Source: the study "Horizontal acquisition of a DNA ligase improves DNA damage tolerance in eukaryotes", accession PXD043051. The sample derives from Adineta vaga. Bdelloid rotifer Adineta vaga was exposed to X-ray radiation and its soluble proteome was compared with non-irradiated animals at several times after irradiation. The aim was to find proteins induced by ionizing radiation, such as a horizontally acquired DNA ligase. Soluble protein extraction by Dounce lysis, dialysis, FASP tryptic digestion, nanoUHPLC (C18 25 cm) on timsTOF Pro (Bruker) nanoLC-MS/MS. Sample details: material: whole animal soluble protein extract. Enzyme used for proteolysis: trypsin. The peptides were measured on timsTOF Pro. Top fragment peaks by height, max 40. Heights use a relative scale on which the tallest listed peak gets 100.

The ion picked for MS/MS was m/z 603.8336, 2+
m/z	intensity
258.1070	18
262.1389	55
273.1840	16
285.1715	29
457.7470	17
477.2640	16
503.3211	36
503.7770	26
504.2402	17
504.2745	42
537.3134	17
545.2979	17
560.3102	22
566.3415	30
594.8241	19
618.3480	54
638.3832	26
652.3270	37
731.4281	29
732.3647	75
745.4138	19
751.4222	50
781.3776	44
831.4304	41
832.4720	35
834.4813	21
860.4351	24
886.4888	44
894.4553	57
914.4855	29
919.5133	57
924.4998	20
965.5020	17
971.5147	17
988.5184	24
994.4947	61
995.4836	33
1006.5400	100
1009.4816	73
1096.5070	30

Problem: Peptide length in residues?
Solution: The peptide has 11 residues.

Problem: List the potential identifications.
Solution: SLSSTIDKLDK (firm)

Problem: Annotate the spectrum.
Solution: 1006.5400 = y9 | 919.5133 = y8 | 262.1389 = y2 | 618.3480 = y5 | 503.3211 = y4 | 832.4720 = y7 | 731.4281 = y6 | 503.7770 = y9(2+) | 988.5184 = y9-H2O | 560.3102 = y10(2+) | 594.8241 = precursor-H2O(2+)